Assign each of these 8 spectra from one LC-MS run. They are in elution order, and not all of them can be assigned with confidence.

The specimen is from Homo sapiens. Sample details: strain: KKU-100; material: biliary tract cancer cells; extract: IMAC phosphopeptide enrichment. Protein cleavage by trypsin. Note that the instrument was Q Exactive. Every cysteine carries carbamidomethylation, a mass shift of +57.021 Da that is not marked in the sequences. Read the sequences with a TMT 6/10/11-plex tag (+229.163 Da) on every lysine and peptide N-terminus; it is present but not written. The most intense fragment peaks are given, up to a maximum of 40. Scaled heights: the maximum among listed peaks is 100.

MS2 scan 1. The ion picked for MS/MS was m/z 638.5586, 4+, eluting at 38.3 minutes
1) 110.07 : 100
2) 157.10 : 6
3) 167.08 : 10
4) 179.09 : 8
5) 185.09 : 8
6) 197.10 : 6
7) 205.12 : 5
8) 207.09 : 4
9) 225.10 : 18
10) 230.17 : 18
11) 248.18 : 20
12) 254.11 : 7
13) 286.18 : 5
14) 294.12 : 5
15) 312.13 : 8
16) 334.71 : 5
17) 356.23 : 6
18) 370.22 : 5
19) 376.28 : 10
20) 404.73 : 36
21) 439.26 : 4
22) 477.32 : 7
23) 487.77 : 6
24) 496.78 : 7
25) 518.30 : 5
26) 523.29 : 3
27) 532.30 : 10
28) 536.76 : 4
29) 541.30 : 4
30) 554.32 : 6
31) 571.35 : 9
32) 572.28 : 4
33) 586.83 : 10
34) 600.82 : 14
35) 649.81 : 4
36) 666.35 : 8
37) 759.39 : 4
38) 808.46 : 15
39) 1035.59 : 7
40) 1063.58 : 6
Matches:
1) RGQPAS[Phospho]PSAHMVSHSHSPSVVS (90%)
Monoisotopic mass: 2550.2002 Da
Cleavages seen: 5 of 21
Species: Homo sapiens
Observed mass: 2550.205 Da
Residues whose order the peaks leave open: R1-Q3, S6-H10, M11-V20, V21-S22
Peak identities: y2 (205.12), b3 (571.35), b3++ (286.18), b4++ (334.71), b5++ (370.22), b10++ (649.81), b3-NH3 (554.32), b6-H3PO4 (808.46), b6-H3PO4++ (404.73), b8-H3PO4++ (496.78), b8-H2O++ (536.76), b9-H3PO4 (1063.58), b9-H3PO4++ (532.30), b9-H2O++ (572.28), b10-H3PO4++ (600.82), b11-H3PO4++ (666.35), b13-H3PO4++ (759.39), internal PS-CO (157.10), internal PS-H2O (167.08), internal PS (185.09), internal SH-CO (197.10), internal SH-H2O (207.09), internal SH (225.10), internal SHS-H2O (294.12), internal SHS (312.13), imm(H) (110.07), cleaved tag (230.17)

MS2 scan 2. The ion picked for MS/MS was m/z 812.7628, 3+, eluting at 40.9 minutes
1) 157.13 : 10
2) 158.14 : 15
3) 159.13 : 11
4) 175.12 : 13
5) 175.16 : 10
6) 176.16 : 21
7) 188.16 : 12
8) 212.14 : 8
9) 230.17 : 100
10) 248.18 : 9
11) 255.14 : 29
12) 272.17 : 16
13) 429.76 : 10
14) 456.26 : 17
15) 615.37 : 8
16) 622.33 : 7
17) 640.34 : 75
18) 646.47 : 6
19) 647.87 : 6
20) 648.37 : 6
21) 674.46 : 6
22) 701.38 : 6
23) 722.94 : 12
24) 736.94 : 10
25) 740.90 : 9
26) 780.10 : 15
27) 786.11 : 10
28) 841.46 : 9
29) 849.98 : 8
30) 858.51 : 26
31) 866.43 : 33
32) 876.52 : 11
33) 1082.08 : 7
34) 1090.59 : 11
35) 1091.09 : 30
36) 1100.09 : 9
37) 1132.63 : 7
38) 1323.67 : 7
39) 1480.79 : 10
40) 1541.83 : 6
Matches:
1) SKS[Phospho]DGEAKPEPSPSPR (80%)
2) S[Phospho]KSDGEAKPEPSPSPR (20%)
The doubt is over which residue is modified.
Species: Homo sapiens
Observed mass: 2435.267 Da
Peak identities (best match): y1 (175.12), y2 (272.17), y4 (456.26), y6 (640.34), y8 (866.43), y10++ (647.87), y12 (1480.79), y12++ (740.90), b2 (674.46), b3 (841.46), y2-NH3 (255.14), y6-H2O (622.33), b4-H3PO4 (858.51), b4-H3PO4++ (429.76), b8-H3PO4++ (736.94), b10-H3PO4++ (849.98), a2 (646.47), precursor-H3PO4+++ (780.10), internal GEAK (615.37), cleaved tag (230.17), y10++ 13C (648.37)

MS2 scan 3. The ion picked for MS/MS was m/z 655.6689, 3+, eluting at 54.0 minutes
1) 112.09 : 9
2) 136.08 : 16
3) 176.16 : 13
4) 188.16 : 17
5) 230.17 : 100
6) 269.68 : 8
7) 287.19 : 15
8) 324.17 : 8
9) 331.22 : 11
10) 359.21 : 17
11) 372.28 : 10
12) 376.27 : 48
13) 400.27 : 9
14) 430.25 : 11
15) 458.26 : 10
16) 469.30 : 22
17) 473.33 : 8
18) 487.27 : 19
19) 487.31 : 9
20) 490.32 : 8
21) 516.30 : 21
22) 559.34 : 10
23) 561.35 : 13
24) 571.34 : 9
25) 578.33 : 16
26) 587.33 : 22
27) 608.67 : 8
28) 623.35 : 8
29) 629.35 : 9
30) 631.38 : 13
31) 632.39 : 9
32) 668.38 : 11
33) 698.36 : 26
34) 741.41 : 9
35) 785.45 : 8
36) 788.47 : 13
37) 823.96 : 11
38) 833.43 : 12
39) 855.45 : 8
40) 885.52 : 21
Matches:
1) EAGPNPSRPTS[Phospho]WK (75%)
2) EAGPNPSRPT[Phospho]SWK (10%)
3) EAGPNPS[Phospho]RPTSWK (10%)
The doubt is over which residue is modified.
Species: Homo sapiens
Observed mass: 1963.985 Da
Peak identities (best match): y1 (376.27), b1 (359.21), b2 (430.25), b3 (487.27), b5 (698.36), y3-H3PO4 (631.38), a1 (331.22), imm(R-NH3) (112.09), cleaved tag (230.17)

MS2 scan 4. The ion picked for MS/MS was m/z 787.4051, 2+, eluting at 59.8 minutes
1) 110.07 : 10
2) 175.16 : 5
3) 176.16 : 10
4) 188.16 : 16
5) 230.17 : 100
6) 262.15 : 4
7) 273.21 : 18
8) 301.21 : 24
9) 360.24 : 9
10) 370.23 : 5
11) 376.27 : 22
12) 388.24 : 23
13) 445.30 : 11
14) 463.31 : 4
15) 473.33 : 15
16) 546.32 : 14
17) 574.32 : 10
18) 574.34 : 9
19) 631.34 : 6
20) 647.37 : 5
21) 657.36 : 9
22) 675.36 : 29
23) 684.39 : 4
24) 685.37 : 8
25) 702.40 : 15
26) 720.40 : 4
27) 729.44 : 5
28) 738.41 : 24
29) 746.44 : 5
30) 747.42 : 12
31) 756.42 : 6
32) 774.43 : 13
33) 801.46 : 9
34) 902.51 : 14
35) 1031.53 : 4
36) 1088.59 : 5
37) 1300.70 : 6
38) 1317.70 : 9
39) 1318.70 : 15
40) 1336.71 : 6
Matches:
1) ASWTVQES[Phospho]K (99%)
Monoisotopic mass: 1572.7955 Da
Cleavages seen: 7 of 8
Species: Homo sapiens
Observed mass: 1572.796 Da
Residues whose order the peaks leave open: Q6-E7
Peak identities: y1 (376.27), b1 (301.21), b2 (388.24), b3 (574.32), b4 (675.36), b5 (774.43), b7 (1031.53), y2-H3PO4 (445.30), y3-H3PO4 (574.34), y4-H3PO4 (702.40), y5-H3PO4 (801.46), y7-H3PO4 (1088.59), b2-H2O (370.23), b4-H2O (657.36), b5-H2O (756.42), a1 (273.21), a2 (360.24), a3 (546.32), a4 (647.37), a5 (746.44), precursor-H3PO4++ (738.41), cleaved tag (230.17)

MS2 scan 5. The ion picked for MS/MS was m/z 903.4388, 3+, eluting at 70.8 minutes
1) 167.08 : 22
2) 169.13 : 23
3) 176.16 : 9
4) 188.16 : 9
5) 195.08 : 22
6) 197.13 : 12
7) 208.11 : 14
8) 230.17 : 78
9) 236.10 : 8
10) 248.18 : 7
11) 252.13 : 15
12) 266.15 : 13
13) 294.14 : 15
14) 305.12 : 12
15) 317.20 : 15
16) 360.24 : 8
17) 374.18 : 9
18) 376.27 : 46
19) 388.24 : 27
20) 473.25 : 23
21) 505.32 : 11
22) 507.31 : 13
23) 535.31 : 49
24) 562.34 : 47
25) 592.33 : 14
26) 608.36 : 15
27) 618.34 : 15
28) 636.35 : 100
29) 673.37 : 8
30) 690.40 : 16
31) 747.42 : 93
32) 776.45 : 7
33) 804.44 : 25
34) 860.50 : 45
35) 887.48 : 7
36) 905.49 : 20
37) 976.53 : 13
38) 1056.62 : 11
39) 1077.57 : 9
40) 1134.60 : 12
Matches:
1) SAFTPATATGSS[Phospho]PS[Phospho]PVLGQGEK (70%)
2) SAFTPATATGS[Phospho]S[Phospho]PSPVLGQGEK (15%)
3) SAFTPATATGS[Phospho]SPS[Phospho]PVLGQGEK (15%)
The doubt is over which residue is modified.
Species: Homo sapiens
Observed mass: 2707.295 Da
Peak identities (best match): y1 (376.27), y2 (505.32), y3 (562.34), y4 (690.40), y5 (747.42), y6 (860.50), y8 (1056.62), b1 (317.20), b2 (388.24), b3 (535.31), b4 (636.35), b6 (804.44), b7 (905.49), b8 (976.53), b9 (1077.57), b10 (1134.60), y4-NH3 (673.37), b4-H2O (618.34), b7-H2O (887.48), a2 (360.24), a3 (507.31), a4 (608.36), a6 (776.45), internal PV-CO (169.13), internal PV (197.13), cleaved tag (230.17)

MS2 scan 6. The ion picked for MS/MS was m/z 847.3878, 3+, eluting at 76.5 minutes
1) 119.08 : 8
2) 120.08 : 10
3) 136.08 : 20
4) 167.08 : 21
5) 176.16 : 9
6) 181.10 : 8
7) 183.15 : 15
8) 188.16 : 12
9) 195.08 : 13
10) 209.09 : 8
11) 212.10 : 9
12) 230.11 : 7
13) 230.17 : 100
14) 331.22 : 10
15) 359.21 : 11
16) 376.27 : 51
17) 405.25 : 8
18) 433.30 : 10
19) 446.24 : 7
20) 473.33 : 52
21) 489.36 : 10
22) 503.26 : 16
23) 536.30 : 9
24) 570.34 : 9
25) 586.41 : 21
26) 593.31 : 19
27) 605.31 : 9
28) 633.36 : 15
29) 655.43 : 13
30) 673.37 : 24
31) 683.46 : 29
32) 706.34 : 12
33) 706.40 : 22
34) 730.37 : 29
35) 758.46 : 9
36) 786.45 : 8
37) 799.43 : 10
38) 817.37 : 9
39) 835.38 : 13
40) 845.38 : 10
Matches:
1) ESFLYRS[Phospho]DSDYDLS[Phospho]PK (90%)
2) ESFLYRSDS[Phospho]DYDLS[Phospho]PK (10%)
The doubt is over which residue is modified.
Monoisotopic mass: 2539.1327 Da
Cleavages seen: 6 of 15
Observed mass: 2539.142 Da
Residues whose order the peaks leave open: Y5-S14
Peak identities (best match): y1 (376.27), y2 (473.33), b1 (359.21), b2 (446.24), b3 (593.31), b4 (706.40), y4-H3PO4 (655.43), b8-H3PO4++ (605.31), b10-H3PO4++ (706.34), b12-H3PO4++ (845.38), a1 (331.22), imm(F) (120.08), imm(Y) (136.08), cleaved tag (230.17)

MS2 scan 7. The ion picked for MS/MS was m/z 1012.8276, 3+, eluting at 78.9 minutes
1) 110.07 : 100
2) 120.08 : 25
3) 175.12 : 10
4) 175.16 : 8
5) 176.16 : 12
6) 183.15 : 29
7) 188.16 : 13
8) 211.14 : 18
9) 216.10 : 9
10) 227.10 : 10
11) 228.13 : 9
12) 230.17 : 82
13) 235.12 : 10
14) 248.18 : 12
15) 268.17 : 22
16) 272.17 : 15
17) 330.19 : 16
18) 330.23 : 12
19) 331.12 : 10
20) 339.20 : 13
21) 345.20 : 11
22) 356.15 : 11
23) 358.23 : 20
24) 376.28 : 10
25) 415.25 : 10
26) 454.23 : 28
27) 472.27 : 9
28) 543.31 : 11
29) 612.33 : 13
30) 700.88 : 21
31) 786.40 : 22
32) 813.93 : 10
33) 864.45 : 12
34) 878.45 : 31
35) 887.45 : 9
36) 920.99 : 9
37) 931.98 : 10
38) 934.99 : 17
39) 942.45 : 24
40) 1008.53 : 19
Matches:
1) QGGAS[Phospho]QSDKTPEELFHPLGADSQV (70%)
2) QGGASQSDKT[Phospho]PEELFHPLGADSQV (15%)
3) QGGASQS[Phospho]DKTPEELFHPLGADSQV (10%)
The doubt is over which residue is modified.
Species: Homo sapiens
Observed mass: 3035.461 Da
Peak identities (best match): y8 (786.40), b1 (358.23), b2 (415.25), b3 (472.27), b4 (543.31), y2-H2O (228.13), b5-H3PO4 (612.33), b8-H3PO4 (942.45), b10-H3PO4++ (700.88), b12-H3PO4++ (813.93), b13-H3PO4++ (878.45), b14-H3PO4++ (934.99), b15-H3PO4++ (1008.53), a1 (330.23), internal PL-CO (183.15), internal PL (211.14), internal QS (216.10), internal PE (227.10), internal HP (235.12), internal PLG (268.17), internal QSD (331.12), internal PLGA (339.20), internal PEE (356.15), internal PLGAD (454.23), imm(H) (110.07), imm(F) (120.08), cleaved tag (230.17)

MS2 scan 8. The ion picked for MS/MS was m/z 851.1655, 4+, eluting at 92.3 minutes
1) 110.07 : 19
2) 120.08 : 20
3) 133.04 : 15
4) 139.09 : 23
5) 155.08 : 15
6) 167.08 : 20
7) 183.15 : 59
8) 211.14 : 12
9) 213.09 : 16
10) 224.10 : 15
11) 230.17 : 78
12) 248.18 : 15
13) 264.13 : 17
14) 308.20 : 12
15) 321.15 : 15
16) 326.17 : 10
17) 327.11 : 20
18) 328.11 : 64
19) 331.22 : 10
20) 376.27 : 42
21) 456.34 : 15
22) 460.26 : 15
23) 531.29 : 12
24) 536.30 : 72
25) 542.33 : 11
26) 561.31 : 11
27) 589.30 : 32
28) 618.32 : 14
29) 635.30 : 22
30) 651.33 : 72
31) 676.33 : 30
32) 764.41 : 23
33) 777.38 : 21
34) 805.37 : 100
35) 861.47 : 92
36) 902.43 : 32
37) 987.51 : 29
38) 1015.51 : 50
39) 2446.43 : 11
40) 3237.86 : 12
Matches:
1) TEESEPLPSCPGS[Phospho]PPLPDDLLPLDCK (65%)
2) TEESEPLPS[Phospho]CPGSPPLPDDLLPLDCK (25%)
The doubt is over which residue is modified.
Species: Homo sapiens
Observed mass: 3400.633 Da
Peak identities (best match): y1 (376.27), y2 (536.30), y3 (651.33), y3++ (326.17), y4 (764.41), y5 (861.47), b1 (331.22), b2 (460.26), b3 (589.30), b4 (676.33), b5 (805.37), b6 (902.43), b7 (1015.51), a3 (561.31), a5 (777.38), a7 (987.51), internal PG (155.08), internal PL-CO (183.15), internal PL (211.14), internal PD (213.09), internal PLP (308.20), internal PDD (328.11), internal PPLPDD (635.30), imm(C(cam)) (133.04), cleaved tag (230.17)